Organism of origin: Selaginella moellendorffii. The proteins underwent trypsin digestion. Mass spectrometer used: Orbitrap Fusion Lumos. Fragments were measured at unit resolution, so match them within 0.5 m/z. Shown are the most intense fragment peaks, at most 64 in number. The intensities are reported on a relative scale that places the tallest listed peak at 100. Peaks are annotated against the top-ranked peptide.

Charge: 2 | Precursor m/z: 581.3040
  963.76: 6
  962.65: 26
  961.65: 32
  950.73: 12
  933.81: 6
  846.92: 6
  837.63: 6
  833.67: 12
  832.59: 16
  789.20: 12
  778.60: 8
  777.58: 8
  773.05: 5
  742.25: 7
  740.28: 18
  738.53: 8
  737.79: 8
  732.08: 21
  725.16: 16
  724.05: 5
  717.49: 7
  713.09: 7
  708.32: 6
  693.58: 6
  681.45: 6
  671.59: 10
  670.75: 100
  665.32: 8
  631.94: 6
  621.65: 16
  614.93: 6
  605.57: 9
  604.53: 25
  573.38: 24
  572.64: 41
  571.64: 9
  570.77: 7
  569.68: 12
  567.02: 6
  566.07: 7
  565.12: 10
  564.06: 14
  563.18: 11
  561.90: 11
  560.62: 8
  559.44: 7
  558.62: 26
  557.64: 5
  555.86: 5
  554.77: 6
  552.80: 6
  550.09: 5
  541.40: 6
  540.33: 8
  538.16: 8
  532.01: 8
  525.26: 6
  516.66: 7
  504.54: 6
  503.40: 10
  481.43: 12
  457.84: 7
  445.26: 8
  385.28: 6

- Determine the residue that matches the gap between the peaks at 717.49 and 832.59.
  A difference of 115.10 is observed; it matches aspartate (D), residue mass 115.03.

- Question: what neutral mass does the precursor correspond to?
  It comes to 1160.593 Da, via (m/z − 1.00728) × 2.

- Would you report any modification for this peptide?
  None.

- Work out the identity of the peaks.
  572.64 [prec-H2O++], 961.65 [y8], 604.53 [y5], 832.59 [y7], 481.43 [y8++], 503.40 [y4], 605.57 [y5 13C], 538.16 [y9++], 445.26 [b4], 540.33 [b5-H2O], 717.49 [y6]

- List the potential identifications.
  SLEDITENLK
Chance of being right: 99%

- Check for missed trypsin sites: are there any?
  No.